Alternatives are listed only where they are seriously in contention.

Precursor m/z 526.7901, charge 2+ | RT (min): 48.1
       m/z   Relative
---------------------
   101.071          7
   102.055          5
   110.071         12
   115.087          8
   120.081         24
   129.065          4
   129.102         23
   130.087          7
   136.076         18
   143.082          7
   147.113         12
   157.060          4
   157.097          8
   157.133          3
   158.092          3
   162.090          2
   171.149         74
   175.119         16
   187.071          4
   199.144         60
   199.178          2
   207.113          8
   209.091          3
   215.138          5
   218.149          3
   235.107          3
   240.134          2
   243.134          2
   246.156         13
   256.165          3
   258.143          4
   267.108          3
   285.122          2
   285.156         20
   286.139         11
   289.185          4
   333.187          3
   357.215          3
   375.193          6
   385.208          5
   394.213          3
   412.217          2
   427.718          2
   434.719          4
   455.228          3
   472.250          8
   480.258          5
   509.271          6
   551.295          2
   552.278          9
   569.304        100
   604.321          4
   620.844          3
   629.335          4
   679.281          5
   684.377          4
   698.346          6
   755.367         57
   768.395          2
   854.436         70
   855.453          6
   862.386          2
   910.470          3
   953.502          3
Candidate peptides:
1. VVVGEPPEAR	99%
Modified residues: none
Elemental formula: C46H77N13O15
Theoretical neutral mass: 1051.5662 Da
Explained intensity: 71%
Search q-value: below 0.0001
Organism: Mus musculus
Observed mass: 1051.566 Da
Marked peaks:
* 569.30 = y5
* 171.15 = a2
* 854.44 = y8
* 199.14 = b2
* 755.37 = y7
* 129.10 = internal-VG-CO
* 285.16 = y5++
* 175.12 = y1
* 246.16 = y2
* 286.14 = internal-VGE
* 552.28 = y5-NH3
* 472.25 = y4
* 157.10 = internal-VG
* 698.35 = y6
* 385.21 = internal-VVGE
* 102.06 = immonium E
* 187.07 = internal-GE
* 158.09 = y1-NH3
* 455.23 = y4-NH3
* 953.50 = y9
* 256.17 = internal-VVG
* 427.72 = y8++
* 551.30 = y5-H2O

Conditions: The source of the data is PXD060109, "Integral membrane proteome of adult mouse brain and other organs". Species of origin: Mus musculus. Sample conditions: genotype: wild type; material: spleen; extract: integral membrane fraction (carbonate-extracted); time: adult. The protease used was trypsin.